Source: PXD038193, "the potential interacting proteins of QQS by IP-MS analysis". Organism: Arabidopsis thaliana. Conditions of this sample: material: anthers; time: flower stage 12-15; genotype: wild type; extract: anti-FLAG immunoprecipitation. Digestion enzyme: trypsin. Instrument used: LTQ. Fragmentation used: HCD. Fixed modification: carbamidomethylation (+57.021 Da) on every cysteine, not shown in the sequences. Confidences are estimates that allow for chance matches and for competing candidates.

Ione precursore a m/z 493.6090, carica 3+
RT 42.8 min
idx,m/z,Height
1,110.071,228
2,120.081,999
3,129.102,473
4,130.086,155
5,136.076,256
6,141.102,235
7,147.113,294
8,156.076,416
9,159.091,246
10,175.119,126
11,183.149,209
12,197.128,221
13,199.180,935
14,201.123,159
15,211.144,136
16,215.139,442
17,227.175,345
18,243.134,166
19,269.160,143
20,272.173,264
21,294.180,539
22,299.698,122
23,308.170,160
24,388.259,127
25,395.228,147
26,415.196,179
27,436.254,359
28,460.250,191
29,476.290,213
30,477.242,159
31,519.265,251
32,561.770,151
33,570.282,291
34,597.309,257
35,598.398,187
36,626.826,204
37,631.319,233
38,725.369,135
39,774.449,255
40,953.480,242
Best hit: LIIWDLQHSTPR
Estimated confidence: near certain
PTMs: none | Monoisotopic mass: 1477.8041 Da | Bond coverage: 8 of 11 | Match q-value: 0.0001
Matched peaks:
175.119 → y1
272.173 → y2
460.250 → y4
597.309 → y5
725.369 → y6
953.480 → y8
477.242 → y8++
570.282 → y9++
626.826 → y10++
227.175 → b2
561.770 → y9-NH3++
199.180 → a2
415.196 → int(IWD)
110.071 → Imm-H
159.091 → Imm-W